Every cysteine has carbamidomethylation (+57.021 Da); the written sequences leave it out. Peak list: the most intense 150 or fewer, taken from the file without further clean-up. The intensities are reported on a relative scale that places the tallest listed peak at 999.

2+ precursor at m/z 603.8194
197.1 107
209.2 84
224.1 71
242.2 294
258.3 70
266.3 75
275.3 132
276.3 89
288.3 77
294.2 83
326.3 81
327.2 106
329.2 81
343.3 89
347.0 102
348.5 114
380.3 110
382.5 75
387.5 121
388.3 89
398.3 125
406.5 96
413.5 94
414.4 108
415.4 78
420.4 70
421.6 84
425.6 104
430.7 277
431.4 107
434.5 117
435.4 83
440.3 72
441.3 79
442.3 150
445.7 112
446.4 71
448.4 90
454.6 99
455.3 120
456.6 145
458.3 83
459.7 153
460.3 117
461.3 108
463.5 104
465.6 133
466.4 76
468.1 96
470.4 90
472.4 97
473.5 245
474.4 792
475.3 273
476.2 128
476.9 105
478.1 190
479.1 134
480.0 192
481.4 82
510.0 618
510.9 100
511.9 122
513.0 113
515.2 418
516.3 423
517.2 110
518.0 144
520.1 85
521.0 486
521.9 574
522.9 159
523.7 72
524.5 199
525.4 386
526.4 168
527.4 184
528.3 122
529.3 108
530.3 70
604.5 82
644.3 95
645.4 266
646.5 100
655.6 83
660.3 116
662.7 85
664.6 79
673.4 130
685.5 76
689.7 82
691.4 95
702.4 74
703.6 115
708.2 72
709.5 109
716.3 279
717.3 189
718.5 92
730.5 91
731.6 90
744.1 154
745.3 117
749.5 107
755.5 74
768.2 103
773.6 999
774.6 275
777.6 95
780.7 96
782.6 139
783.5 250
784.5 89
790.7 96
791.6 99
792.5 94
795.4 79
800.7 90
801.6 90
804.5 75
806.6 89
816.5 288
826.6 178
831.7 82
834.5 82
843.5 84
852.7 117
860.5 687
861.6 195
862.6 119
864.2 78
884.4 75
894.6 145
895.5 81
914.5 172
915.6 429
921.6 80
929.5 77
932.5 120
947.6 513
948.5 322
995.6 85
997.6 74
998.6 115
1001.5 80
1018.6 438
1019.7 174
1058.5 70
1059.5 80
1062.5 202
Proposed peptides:
* TSASSGAEQIKK	very high
Modified residues: none
Formula: C49H87N15O20
Calculated monoisotopic mass: 1205.6252 Da
Precursor error: -0.8 ppm
Intensity explained: 30%
Cleavages seen: 7 of 11
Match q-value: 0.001
Observed mass: 1205.624 Da
Explained peaks: 242.2 (b3-H2O), 258.3 (y2-NH3), 275.3 (y2), 329.2 (b4-H2O), 474.4 (y9 2+), 510.0 (y10 2+), 516.3 (y4), 517.2 (y4 iso1), 645.4 (y5), 646.5 (y5 iso1), 673.4 (b8-H2O), 691.4 (b8), 755.5 (y7-H2O), 773.6 (y7), 774.6 (y7 iso1), 860.5 (y8), 861.6 (y8 iso1), 929.5 (y9-H2O), 932.5 (b10), 947.6 (y9), 948.5 (y9 iso1), 1018.6 (y10), 1019.7 (y10 iso1)

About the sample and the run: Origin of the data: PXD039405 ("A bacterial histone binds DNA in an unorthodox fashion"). The sample: organism: Bdellovibrio bacteriovorus; material: cells; extract: sucrose gradient top fraction (soluble cytosolic proteins); method: LTQ Orbitrap Velos, CID, 120 min stepped gradient. Cleaved with trypsin. Fragmentation technique: CID. Expect fragment mass errors of up to 0.5 m/z.